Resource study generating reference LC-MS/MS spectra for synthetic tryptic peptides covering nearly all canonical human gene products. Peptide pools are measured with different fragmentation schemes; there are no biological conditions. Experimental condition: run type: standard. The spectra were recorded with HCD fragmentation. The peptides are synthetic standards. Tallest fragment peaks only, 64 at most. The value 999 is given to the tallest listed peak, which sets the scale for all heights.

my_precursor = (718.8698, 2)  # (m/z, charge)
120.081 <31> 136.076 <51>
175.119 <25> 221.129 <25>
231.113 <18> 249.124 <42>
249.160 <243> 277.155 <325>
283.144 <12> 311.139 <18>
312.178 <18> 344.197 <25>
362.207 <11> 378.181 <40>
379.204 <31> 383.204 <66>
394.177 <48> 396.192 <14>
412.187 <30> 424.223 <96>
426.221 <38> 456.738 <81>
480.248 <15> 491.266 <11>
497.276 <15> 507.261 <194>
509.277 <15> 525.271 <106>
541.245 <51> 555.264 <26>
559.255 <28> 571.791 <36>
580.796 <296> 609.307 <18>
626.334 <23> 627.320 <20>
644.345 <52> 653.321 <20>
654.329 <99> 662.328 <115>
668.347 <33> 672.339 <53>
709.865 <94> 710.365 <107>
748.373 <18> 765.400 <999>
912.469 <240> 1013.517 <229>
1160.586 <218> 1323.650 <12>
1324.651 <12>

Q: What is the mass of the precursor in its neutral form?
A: 1435.725 Da; that is (m/z − 1.00728) times 2.

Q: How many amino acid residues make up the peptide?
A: 11 residues long.

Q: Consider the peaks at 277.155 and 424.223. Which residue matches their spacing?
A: The distance between the peaks is 147.068, which fits the residue mass of phenylalanine (F), 147.068.

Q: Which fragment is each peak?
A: 120.081 immonium F; 136.076 immonium Y; 175.119 y1+; 221.129 int FT-CO; 231.113 int FT-H2O; 249.124 int FT; 249.160 a2+; 277.155 b2+; 283.144 int YF-CO; 311.139 int YF; 312.178 y2+; 378.181 int FTF-H2O; 383.204 y6++; 394.177 int YFT-H2O; 396.192 int FTF; 412.187 int YFT; 424.223 b3+; 426.221 y3+; 456.738 y7++; 497.276 a4+; 507.261 y8++; 525.271 b4+; 555.264 y4+; 559.255 int YFTF; 571.791 y9-H2O++; 580.796 y9++; 644.345 a5+; 653.321 y10-H2O++; 654.329 b5-H2O+; 662.328 y10++; 668.347 y5+; 672.339 b5+; 709.865 p-H2O++; 710.365 p-H2O++ isotope; 748.373 y6-NH3+; 765.400 y6+; 912.469 y7+; 1013.517 y8+; 1160.586 y9+; 1323.650 y10+; 1324.651 y10+ isotope

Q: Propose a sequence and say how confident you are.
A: IYFTFPLENHR
Confidence: 99%

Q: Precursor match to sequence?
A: m/z (calc) = 718.8697; error = +0.1 ppm.